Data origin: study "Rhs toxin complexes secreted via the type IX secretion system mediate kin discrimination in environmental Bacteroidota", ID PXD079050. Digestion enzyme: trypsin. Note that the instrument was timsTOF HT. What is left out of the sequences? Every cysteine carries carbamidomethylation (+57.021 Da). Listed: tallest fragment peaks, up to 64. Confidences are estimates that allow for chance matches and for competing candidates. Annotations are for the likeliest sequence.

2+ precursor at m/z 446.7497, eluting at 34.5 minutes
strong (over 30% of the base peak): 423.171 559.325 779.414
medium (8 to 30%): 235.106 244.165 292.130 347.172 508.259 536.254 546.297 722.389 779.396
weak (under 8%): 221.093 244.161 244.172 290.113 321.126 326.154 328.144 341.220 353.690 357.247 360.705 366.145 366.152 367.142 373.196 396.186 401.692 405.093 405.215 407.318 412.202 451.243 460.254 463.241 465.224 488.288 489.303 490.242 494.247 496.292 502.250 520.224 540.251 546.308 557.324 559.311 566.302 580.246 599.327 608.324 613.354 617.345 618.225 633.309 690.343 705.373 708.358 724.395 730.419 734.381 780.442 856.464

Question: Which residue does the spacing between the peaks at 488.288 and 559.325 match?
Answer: The step is 71.037; alanine (A) has residue mass 71.037 and matches it.

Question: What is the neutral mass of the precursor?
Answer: Applying (m/z − 1.00728) × 2 yields 891.485 Da.

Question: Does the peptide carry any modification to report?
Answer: No modification to report.

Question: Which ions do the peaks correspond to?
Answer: y2 +PK (244.165) | y3 +I (357.247) | y4 +M (488.288) | y5 +A (559.325) | y6 +Y (722.389) | y7 +G (779.414) | b4 (405.215) | b5 +M (536.254) | y6-NH3 (705.373) | a5 (508.259) | internal GY (221.093) | internal YA (235.106) | internal GYA (292.130) | internal YAM (366.145) | internal GYAM (423.171)

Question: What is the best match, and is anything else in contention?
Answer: IGYAMIPK, almost certain